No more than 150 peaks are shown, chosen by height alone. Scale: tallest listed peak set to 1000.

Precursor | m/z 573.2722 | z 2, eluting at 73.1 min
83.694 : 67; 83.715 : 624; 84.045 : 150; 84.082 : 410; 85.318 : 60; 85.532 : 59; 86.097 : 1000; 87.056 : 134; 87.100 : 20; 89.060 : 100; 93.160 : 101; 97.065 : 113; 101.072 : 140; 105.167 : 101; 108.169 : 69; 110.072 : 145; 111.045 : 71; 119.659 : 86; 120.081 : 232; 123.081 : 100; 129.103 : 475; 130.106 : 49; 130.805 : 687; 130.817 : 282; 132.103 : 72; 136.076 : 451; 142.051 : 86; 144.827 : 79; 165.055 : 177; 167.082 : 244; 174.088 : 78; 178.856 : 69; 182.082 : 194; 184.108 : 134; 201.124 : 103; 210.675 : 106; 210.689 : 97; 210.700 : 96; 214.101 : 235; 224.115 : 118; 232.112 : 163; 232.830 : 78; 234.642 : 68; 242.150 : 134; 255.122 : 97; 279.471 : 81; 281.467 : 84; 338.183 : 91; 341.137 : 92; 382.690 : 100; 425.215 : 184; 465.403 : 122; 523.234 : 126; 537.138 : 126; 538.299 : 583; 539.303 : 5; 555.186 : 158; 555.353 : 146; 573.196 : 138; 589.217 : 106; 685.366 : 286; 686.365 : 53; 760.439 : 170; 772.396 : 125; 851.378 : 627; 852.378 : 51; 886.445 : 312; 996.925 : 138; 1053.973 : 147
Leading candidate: QMNSFLSRY
Confidence in the match: 0.99
Modifications: none
Chemical formula: C50H76N14O15S
Error: -3.2 ppm
Matched intensity: 34%
Bond coverage: 7 of 8
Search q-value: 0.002
From protein: Exocyst complex component 3 (EXOC3, O60645)
Position in protein: 457-465
Precursor neutral mass: 1144.530 Da
Interpreted peaks: imm(Q-NH3) = 84.045 | imm(L/I) = 86.097 | imm(N) = 87.056 | imm(L/I) isotope = 87.100 | a1 = 101.072 | imm(F) = 120.081 | imm(Y) = 136.076 | y1 = 182.082 | a2 = 232.112 | y2 = 338.183 | y3 = 425.215 | y4 = 538.299 | y4 isotope = 539.303 | y5 = 685.366 | y5 isotope = 686.365 | y6 = 772.396 | y7 = 886.445

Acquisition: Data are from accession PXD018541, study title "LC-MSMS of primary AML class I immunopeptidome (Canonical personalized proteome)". Sample organism: Homo sapiens. Conditions of this sample: material: leukemic blasts; clinical group: acute myeloid leukemia; extract: MHC class I peptides. A protease was not used on the sample before the peptides were measured. The spectra were recorded on Q Exactive HF.